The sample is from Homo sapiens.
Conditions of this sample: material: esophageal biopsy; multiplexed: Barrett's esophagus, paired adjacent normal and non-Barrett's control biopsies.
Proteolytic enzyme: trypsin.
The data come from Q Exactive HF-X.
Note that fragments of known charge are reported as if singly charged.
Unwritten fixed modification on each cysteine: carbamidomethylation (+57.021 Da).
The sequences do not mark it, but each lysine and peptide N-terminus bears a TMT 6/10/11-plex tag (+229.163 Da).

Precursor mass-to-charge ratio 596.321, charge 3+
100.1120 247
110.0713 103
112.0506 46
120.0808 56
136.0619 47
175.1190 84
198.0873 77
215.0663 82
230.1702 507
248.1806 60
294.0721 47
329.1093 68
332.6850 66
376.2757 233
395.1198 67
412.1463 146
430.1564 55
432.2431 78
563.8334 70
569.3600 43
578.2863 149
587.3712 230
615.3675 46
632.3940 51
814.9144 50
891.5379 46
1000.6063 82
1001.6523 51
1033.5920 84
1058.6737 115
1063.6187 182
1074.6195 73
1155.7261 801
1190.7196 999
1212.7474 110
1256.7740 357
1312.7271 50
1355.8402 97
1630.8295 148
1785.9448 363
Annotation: immonium F = 120.0808; tag ion = 230.1702; b3++ = 332.6850; y1 = 376.2757; b7++ = 578.2863; y3-NH3 = 615.3675; y3 = 632.3940
First choice: YRDQFTDQQK
Chance of being right: 0.90
Formula: C73[13C]8H125N19[15N]2O24
Explained intensity: 18%
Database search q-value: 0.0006
Source protein: Unconventional myosin-Ib (MYO1B, O43795)
Position in protein: 926-935
Precursor neutral mass: 1785.941 Da
Order not shown by the fragments: Y1-D3, Q4-D7